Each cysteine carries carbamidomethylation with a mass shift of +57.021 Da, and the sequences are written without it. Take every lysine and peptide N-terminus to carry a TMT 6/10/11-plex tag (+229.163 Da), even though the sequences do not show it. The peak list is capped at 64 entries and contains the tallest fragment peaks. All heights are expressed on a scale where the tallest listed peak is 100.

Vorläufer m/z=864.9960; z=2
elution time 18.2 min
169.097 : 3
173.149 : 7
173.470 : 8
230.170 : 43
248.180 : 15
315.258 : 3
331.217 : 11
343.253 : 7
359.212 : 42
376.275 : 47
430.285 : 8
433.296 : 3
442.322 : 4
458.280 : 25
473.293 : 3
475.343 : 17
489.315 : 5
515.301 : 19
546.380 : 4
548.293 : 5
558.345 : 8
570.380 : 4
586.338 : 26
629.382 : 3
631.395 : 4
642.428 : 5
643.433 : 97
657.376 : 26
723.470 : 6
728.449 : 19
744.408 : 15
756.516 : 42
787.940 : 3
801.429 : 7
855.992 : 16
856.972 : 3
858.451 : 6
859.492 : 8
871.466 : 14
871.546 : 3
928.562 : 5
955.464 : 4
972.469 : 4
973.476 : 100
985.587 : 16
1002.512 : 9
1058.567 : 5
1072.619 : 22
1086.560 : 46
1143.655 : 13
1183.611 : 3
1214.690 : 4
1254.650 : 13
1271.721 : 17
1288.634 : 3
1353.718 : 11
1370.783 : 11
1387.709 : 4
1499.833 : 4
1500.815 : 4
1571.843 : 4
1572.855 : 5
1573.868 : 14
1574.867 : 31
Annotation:
| m/z | ion |
|---|---|
| 973.476 | b9 |
| 643.433 | y4 |
| 376.275 | y1 |
| 1086.560 | b10 |
| 230.170 | tag ion |
| 359.212 | b1 |
| 756.516 | y5 |
| 586.338 | b4 |
| 657.376 | b5 |
| 458.280 | b2 |
| 1072.619 | y9 |
| 515.301 | b3 |
| 1271.721 | y12 |
| 475.343 | y2 |
| 855.992 | parent-H2O++ |
| 985.587 | y8 |
| 744.408 | b6 |
| 1143.655 | y10 |
| 1254.650 | b12 |
| 1353.718 | b13 |
| 1370.783 | y13 |
| 331.217 | a1 |
| 558.345 | a4 |
| 430.285 | a2 |
| 801.429 | b7 |
| 858.451 | b8 |
| 928.562 | y7 |
| 1058.567 | a10 |
| 955.464 | b9-H2O |
| 1214.690 | y11 |
| 546.380 | y3 |
| 169.097 | int(PA) |
| 1183.611 | b11 |
| 629.382 | a5 |
| 871.546 | y6 |
Sequences that fit:
* EVGAASGGDIPAVK, high, 99%
Calculated mass: 1727.9823 Da
Share of listed intensity explained: 78%
Bonds covered: 13 of 13
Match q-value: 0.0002
From protein: Uncharacterized protein (CTHT_0053060, G0SDU8)
Location: 261-274
Precursor neutral mass: 1727.977 Da

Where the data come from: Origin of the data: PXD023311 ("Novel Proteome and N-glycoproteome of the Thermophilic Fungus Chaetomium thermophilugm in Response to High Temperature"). Species of origin: Thermochaetoides thermophila. Experimental condition: strain: CGMCC 3.17990; material: mycelium; medium: CCM medium; time: 3 days growth; temperature: 30, 50 and 55 °C mixed in one TMT set; fraction: 14. Protein digestion was performed with trypsin. The measurements used Q Exactive Plus as the mass spectrometer and HCD for fragmentation.